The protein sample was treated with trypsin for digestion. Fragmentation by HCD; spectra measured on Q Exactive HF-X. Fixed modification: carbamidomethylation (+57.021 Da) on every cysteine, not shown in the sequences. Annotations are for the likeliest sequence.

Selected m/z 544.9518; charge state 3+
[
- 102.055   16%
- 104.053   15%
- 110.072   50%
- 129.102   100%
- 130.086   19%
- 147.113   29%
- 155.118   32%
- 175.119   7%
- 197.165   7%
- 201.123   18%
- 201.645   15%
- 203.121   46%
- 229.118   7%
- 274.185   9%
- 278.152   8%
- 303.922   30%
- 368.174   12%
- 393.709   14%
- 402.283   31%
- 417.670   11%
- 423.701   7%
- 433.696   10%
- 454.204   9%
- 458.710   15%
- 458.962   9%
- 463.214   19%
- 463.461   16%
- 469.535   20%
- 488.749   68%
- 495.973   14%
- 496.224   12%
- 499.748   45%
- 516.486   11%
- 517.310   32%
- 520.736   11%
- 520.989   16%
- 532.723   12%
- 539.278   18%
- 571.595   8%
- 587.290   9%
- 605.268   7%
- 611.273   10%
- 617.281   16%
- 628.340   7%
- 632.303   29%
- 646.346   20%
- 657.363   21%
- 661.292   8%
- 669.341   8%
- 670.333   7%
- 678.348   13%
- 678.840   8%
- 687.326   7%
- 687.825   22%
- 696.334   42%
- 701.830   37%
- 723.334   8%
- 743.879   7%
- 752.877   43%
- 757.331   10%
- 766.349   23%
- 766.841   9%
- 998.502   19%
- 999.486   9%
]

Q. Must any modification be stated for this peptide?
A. Negative.

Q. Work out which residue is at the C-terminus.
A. The residue is lysine (K).

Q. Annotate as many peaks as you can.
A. 147.113 (y1); 278.152 (y2); 723.334 (y7); 488.749 (y9 2+); 632.303 (y12 2+); 696.334 (y13 2+); 752.877 (y14 2+); 657.363 (b6); 678.348 (b13 2+); 743.879 (b14 2+); 129.102 (y1-H2O); 130.086 (y1-NH3); 687.326 (y13-H2O 2+); 687.825 (y13-NH3 2+); 669.341 (b13-H2O 2+); 539.278 (precursor-NH3 3+); 102.055 (immonium E); 104.053 (immonium M)

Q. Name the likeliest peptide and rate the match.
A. KLQGTEPRPSSSSMK (prob. 99%)

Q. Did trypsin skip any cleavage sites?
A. The enzyme failed to cut after K1, giving a count of 1.

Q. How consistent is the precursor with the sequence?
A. We calculate m/z 544.9506, so the error is +2.1 ppm.

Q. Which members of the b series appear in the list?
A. b6, b13 and b14.